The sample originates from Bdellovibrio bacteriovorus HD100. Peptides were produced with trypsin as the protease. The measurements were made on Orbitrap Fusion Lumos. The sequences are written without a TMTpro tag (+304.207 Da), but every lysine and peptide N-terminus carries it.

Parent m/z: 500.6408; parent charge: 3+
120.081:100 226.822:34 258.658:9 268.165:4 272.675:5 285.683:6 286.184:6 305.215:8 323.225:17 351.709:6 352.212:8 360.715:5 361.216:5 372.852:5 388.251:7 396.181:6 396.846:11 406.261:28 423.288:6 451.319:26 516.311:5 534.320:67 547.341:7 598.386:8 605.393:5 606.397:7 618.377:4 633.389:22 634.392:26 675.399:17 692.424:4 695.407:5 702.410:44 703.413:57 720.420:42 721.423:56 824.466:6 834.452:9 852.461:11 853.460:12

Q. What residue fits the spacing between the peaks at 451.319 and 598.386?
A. It works out to 147.067, which fits phenylalanine (F) (residue mass 147.068).

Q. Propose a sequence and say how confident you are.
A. IEAGLNFK
Match probability: 98%

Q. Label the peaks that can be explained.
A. {"120.081": "imm(F)", "451.319": "y1", "675.399": "b4", "305.215": "cleaved tag", "598.386": "y2", "547.341": "b2", "695.407": "y3-NH3", "618.377": "b3"}